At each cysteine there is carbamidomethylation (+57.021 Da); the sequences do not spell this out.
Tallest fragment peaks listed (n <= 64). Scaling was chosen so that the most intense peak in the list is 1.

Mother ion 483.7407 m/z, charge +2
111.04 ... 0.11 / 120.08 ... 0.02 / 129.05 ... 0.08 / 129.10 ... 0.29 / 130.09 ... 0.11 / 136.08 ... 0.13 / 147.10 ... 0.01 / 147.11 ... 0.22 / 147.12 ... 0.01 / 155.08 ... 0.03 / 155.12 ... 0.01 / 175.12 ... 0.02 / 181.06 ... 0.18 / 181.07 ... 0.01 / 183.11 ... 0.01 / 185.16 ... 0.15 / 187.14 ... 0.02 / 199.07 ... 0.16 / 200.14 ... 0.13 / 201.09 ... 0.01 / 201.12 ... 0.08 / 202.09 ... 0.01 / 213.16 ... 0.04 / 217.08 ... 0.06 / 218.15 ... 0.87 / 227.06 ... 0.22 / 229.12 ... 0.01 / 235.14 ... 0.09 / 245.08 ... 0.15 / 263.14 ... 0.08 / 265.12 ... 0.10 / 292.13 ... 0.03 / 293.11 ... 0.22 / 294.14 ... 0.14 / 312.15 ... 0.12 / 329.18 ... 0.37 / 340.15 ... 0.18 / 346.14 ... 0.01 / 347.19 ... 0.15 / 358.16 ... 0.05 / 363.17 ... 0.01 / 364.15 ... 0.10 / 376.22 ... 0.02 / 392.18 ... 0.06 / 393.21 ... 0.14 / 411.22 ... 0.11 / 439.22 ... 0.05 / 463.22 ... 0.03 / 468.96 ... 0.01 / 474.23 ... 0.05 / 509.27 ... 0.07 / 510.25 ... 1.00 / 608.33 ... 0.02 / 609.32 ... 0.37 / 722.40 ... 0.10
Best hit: EDLVYQ[Deamidated]AK [0.99]
Modified residues: deamidation on Q6
Molecular formula: C43H67N9O16
Monoisotopic mass: 965.4706 Da
Precursor mass error: -3.9 ppm
Bond coverage: 6 of 7
Source protein: 14-3-3 protein epsilon (YWHAE, P62258)
Residues: 5-12
Taxon: Homo sapiens
Matched peaks: 510.25 is y4 | 218.15 is y2 | 329.18 is y3-H2O | 609.32 is y5 | 129.10 is y1-H2O | 227.06 is b2-H2O | 147.11 is y1 | 293.11 is internal YQ[Deamidated] | 340.15 is b3-H2O | 185.16 is internal LV-CO | 347.19 is y3 | 245.08 is b2 | 200.14 is y2-H2O | 136.08 is imm Y | 130.09 is y1-NH3 | 265.12 is internal YQ[Deamidated]-CO | 364.15 is internal YQ[Deamidated]A | 722.40 is y6 | 235.14 is internal VY-CO | 201.12 is y2-NH3 | 263.14 is internal VY | 217.08 is a2 | 392.18 is internal VYQ[Deamidated] | 439.22 is b4-H2O | 358.16 is b3 | 213.16 is internal LV | 463.22 is internal VYQ[Deamidated]A | 376.22 is internal LVY | 229.12 is internal DL | 201.09 is internal Q[Deamidated]A

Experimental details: Species of origin: Homo sapiens. Proteolytic enzyme: trypsin. Note that fragmentation was by HCD.